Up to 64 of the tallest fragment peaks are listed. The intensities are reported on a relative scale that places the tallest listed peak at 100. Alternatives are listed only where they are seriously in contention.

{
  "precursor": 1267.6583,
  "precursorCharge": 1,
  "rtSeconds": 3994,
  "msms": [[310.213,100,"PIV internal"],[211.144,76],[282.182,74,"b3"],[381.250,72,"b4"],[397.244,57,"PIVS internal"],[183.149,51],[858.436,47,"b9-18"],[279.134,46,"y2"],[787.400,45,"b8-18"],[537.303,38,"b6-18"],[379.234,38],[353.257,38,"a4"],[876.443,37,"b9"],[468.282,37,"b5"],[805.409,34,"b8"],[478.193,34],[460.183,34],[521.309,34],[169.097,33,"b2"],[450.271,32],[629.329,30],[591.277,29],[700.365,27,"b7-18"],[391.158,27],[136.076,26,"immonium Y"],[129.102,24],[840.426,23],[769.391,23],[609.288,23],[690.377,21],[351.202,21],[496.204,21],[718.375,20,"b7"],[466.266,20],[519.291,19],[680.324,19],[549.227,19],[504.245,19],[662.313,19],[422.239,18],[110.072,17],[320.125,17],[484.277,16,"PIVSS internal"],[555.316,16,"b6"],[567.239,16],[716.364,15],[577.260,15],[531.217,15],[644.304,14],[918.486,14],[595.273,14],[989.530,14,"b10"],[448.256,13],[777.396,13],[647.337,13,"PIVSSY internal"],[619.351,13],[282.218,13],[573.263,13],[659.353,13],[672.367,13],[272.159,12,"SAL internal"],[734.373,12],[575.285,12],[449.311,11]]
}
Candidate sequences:
#1 APIVSSYSALPY - 0.99
Molecular formula: C60H90N12O18; Theoretical neutral mass: 1266.6496 Da; Share of listed intensity explained: 46%; Neutral mass: 1266.651 Da; Residues whose order the peaks leave open: A1-P2, P11-Y12

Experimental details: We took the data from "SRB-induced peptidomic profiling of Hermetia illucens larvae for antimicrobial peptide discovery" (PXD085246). Sample organism: Hermetia illucens. Experimental condition: material: whole larvae; time: fifth-instar larvae, 24 h after challenge; treatment: untreated control; extract: 8 M urea lysate, ultrafiltration filtrate (peptides). Enzyme field: none; sample not digested. MS/MS on Q Exactive HF-X, fragmentation by HCD.